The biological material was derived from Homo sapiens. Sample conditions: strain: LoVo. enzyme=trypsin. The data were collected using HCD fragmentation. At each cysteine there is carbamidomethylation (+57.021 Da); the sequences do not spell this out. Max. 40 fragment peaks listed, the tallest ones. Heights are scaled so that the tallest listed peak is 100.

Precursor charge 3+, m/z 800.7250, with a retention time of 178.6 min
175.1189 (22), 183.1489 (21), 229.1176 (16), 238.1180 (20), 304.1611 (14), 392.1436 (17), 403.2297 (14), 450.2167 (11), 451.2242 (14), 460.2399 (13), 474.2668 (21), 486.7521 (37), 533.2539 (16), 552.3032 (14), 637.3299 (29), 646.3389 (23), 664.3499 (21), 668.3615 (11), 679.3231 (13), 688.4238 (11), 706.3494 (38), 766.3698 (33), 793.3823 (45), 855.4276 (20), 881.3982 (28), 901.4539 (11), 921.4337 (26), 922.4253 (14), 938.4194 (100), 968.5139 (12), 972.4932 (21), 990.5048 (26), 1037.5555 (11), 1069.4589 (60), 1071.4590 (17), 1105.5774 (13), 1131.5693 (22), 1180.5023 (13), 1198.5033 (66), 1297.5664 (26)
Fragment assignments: y1 at 175.1189 | internal VE at 229.1176 | y2 at 304.1611 | y3 at 403.2297 | b3 at 450.2167 | b8 2+ at 460.2399 | y4 at 474.2668 | b9-H2O 2+ at 486.7521 | b4-H2O at 533.2539 | b10 2+ at 552.3032 | y5 at 637.3299 | b5-H2O at 646.3389 | b5 at 664.3499 | y6 at 766.3698 | y7 at 881.3982 | b8-H2O at 901.4539 | y8 at 938.4194 | b9-H2O at 972.4932 | b9 at 990.5048 | y9 at 1069.4589 | y10-H2O at 1180.5023 | y10 at 1198.5033 | y11 at 1297.5664
Peptide call: [Carbamyl]-FMKTIPGTALVEMGDEYAVER
Match probability: 0.99
Mods: carbamylation on the N-terminus
Elemental formula: C105H166N26O34S2
Monoisotopic mass: 2399.1501 Da
Share of listed intensity explained: 66%
Cleavages seen: 15 of 20
Organism: Homo sapiens